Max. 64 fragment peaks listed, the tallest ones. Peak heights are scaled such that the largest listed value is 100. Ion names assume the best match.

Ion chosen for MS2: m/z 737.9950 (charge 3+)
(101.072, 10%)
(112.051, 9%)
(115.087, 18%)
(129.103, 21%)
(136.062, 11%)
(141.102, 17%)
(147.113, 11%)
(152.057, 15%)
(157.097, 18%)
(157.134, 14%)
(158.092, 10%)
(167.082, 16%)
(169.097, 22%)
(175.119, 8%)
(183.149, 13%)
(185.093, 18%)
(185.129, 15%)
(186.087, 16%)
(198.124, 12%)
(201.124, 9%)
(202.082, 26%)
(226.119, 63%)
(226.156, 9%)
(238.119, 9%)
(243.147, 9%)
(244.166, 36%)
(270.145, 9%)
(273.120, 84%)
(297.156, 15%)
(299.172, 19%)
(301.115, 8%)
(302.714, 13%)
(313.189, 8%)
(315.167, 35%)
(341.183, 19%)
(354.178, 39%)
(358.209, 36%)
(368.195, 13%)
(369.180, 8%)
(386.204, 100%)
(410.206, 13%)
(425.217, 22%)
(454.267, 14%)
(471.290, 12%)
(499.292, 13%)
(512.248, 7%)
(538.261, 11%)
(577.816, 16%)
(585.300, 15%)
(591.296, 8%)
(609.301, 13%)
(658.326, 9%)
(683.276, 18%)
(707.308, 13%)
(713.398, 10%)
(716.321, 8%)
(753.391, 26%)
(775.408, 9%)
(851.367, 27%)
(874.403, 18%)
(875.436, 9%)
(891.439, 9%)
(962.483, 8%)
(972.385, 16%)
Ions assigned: 147.113: y1, 244.166: y2, 683.276: y6, 851.367: y8, 201.124: b2, 315.167: b3, 386.204: b4, 499.292: b5, 129.103: y1-H2O, 226.156: y2-H2O, 313.189: y3-H3PO4, 157.097: y3-H3PO4++, 585.300: y6-H3PO4, 753.391: y8-H3PO4, 716.321: y14-H3PO4++, 297.156: b3-H2O, 368.195: b4-H2O, 369.180: b4-NH3, 358.209: a4, 471.290: a5, 226.119: int PAG, 273.120: int SNA, 299.172: int NAI, 354.178: int PQQ, 410.206: int PSPQ, 425.217: int PQQA, 512.248: int PQQAS, 538.261: int PSPQQ, 609.301: int PSPQQA, 101.072: imm. Q
Sequence: ISNAIPSPQQASS[+79.9663]PAGSQS[+79.9663]PK
Probability correct: 0.50
Also possible: ISNAIPSPQQAS[+79.9663]SPAGSQS[+79.9663]PK (confidence 0.45)

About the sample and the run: The specimen is from Neurospora crassa. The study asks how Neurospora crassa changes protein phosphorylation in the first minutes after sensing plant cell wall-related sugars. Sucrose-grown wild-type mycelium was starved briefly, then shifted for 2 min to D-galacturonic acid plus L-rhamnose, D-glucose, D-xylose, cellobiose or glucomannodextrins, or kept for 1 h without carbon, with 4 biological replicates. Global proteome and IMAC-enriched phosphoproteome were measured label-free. Conditions of this sample: strain: FGSC 2489; genotype: wild type; medium: Vogel's salts, pre-grown on 2% sucrose; treatment: glucomannodextrins; dose: 2 mM; time: 2 minute; extract: IMAC phosphopeptide enrichment. Acquired on Q Exactive.